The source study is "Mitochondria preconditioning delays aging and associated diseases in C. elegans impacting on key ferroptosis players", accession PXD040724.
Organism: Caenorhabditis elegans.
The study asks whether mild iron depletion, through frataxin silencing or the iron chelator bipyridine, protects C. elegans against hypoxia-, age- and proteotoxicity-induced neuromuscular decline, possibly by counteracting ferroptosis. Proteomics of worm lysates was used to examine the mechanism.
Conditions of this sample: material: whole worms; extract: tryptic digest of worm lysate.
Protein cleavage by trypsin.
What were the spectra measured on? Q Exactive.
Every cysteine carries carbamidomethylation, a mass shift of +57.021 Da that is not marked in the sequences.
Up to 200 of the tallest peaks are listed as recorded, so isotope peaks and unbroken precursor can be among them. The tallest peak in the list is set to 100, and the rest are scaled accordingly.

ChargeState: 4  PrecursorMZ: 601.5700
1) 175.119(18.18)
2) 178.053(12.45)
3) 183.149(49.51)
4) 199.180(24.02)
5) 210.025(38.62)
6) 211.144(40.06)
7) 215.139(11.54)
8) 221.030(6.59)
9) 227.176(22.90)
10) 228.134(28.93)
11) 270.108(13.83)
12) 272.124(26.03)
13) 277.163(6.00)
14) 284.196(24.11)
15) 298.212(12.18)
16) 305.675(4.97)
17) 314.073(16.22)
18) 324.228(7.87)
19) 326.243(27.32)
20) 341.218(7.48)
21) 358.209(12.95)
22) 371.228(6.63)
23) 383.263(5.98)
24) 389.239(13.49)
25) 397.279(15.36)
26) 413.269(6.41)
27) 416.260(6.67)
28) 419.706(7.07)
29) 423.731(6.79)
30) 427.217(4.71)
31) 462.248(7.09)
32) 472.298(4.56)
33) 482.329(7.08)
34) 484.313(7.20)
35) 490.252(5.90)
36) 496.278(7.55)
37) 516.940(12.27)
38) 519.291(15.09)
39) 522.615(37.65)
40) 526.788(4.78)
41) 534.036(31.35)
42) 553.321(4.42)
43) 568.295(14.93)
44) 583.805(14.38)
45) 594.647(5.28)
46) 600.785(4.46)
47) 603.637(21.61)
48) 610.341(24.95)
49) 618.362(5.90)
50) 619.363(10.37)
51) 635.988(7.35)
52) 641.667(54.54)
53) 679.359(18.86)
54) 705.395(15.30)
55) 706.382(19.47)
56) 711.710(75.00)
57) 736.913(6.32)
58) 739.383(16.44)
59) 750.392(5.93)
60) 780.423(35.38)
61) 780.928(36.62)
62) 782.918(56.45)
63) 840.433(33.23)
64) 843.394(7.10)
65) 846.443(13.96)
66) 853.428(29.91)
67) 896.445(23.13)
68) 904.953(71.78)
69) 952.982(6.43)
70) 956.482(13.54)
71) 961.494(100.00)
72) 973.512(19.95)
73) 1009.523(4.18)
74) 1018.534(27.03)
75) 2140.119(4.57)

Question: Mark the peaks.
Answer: y17++ = 961.494, y16++ = 904.953, y14++ = 782.918, y15++ = 840.433, y7 = 853.428, int. VGA = 228.134, b3 = 272.124, y5 = 610.341, y16-NH3++ = 896.445, y16+++ = 603.637, b7-H2O = 706.382, y1 = 175.119, y6 = 739.383, int. PLLED = 568.295, int. GDP = 270.108, int. PLL = 324.228, y3 = 416.260, y17-NH3++ = 952.982, y4++ = 277.163, y5++ = 305.675, y7++ = 427.217, y4 = 553.321, y18-NH3++ = 1009.523

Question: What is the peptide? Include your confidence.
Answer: VGDPLLEDTRVGANINEGHLQR
Estimated confidence: probable, 90%
Could also be: -
Probable second peptide in the scan: KYQVISDTGTSFLGGPK, charge 3, m/z 599.98; its peaks: y4 = 358.209, b4 = 519.291, y6 = 618.362, y7 = 705.395